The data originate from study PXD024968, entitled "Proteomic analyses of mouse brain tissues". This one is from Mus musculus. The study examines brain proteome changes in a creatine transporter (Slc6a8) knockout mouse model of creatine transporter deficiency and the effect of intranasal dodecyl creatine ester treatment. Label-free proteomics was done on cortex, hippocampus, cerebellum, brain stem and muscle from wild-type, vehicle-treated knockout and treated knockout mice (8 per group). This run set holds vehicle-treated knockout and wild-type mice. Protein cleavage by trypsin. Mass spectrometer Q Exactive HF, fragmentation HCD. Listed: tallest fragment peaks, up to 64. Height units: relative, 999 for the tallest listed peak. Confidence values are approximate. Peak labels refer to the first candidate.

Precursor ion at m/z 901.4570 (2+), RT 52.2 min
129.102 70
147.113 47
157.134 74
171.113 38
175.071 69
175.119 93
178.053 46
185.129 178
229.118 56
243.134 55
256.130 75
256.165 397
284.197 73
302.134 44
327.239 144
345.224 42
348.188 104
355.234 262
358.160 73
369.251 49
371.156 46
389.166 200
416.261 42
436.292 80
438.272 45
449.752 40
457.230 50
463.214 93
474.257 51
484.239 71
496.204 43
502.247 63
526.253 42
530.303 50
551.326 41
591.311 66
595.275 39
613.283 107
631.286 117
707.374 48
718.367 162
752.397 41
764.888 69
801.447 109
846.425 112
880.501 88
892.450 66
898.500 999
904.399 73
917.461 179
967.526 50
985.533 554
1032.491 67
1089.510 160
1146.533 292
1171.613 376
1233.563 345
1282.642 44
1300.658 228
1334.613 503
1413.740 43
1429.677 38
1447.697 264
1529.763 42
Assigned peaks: 147.113 = y_1 +K, 348.188 = y_4 +GGS, 463.214 = y_5 +D, 591.311 = y_6 +K, 801.447 = y_8 +PL, 898.500 = y_9 +P, 449.752 = y_9^2, 985.533 = y_10 +S, 1171.613 = y_11 +W, 1300.658 = y_12 +E, 1413.740 = y_13 +L, 707.374 = y_13^2, 764.888 = y_14^2 +D, 175.071 = b_2 +SS, 389.166 = b_4 +VD, 502.247 = b_5 +L, 631.286 = b_6 +E, 904.399 = b_8 +WS, 129.102 = y_1-18, 967.526 = y_10-18, 1282.642 = y_12-18, 256.130 = b_3-18, 371.156 = b_4-18, 484.239 = b_5-18, 613.283 = b_6-18, 474.257 = a_5, 892.450 = parent-18^2, 229.118 = int DL, 243.134 = int LE, 302.134 = int SVD, 358.160 = int DLE, 436.292 = int PPLK, 457.230 = int VDLE
Candidates, best first: {"SSVDLEWSPPLKDGGSK": "firm"}
Modifications: none | Elemental formula: C79H124N20O28 | Precursor error: +5.6 ppm | Bonds covered: 12 of 16 | From protein: Titin (Ttn, A2ASS6) | Position in protein: 18224-18240 | Protein's organism: Mus musculus | Neutral mass: 1800.899 Da
Looks chimeric with: AIAVLTSGGDAQGMNAAVR (2+, m/z 901.47): 175.119 = y_1, 185.129 = b_2, 256.165 = b_3, 345.224 = y_3, 355.234 = b_4, 416.261 = y_4, 530.303 = y_5, 718.367 = y_7, 846.425 = y_8, 917.461 = y_9, 1032.491 = y_10, 1089.510 = y_11, 1146.533 = y_12, 1233.563 = y_13, 1334.613 = y_14, 1447.697 = y_15